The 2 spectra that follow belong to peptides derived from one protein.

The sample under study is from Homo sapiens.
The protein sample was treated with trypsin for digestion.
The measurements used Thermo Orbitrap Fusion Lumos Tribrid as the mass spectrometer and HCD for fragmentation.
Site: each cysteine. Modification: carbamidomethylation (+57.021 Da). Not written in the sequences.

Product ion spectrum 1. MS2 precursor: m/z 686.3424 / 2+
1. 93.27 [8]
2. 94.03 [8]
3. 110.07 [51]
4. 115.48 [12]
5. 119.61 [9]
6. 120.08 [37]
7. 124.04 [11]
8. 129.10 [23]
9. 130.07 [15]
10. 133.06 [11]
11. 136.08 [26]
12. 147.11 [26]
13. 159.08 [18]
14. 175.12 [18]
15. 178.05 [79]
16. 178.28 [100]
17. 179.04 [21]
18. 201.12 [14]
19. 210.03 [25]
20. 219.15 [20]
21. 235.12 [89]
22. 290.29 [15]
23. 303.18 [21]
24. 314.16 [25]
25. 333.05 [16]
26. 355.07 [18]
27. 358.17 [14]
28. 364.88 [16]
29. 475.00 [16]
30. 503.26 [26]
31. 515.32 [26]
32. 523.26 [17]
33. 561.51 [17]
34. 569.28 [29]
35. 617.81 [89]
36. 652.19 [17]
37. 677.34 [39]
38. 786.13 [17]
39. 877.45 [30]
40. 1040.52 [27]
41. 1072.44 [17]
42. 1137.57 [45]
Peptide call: HPPYFNLAEGAR, 0.99
Matched peaks:
110.07  imm(H)
120.08  imm(F)
136.08  imm(Y)
175.12  y1
235.12  b2
303.18  y3
314.16  b3-H2O
503.26  y5
569.28  y10++
617.81  y11++
677.34  precursor-H2O++
877.45  y8
1040.52  y9
1137.57  y10

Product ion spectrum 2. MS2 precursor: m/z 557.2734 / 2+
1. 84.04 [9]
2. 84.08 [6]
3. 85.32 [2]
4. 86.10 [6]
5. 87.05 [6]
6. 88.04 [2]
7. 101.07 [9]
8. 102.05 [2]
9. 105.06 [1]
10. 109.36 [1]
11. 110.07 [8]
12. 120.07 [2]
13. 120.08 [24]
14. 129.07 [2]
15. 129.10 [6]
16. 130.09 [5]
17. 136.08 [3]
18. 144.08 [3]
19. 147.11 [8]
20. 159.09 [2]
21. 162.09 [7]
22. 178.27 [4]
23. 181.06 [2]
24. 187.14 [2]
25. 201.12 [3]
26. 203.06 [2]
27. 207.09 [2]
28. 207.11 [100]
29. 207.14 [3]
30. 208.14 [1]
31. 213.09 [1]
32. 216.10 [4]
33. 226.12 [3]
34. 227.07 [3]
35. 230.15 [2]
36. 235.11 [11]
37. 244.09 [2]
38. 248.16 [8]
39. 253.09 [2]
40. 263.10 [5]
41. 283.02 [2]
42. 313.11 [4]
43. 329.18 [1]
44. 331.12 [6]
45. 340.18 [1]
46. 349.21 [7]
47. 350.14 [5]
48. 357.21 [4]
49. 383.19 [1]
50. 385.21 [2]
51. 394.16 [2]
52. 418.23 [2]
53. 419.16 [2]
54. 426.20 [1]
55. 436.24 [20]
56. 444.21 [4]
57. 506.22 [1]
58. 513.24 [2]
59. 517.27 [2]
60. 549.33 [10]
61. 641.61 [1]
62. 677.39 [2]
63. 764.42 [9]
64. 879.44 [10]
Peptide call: SFDSQISTTK, 0.99
Matched peaks:
84.04  imm(Q-NH3)
84.08  imm(K-NH3)
86.10  imm(L/I)
88.04  imm(D)
101.07  imm(Q)
120.08  imm(F)
129.10  y1-H2O
130.09  y1-NH3
147.11  y1
201.12  IS internal
203.06  DS internal
207.11  a2
216.10  SQ internal
230.15  y2-H2O
235.11  b2
248.16  y2
263.10  FD internal
313.11  DSQ-H2O internal
329.18  SQI internal
331.12  DSQ internal
349.21  y3
350.14  b3
418.23  y4-H2O
419.16  b4-H2O
436.24  y4
444.21  DSQI internal
549.33  y5
677.39  y6
764.42  y7
879.44  y8

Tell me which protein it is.
Laminin subunit alpha-5 (LAMA5, O15230).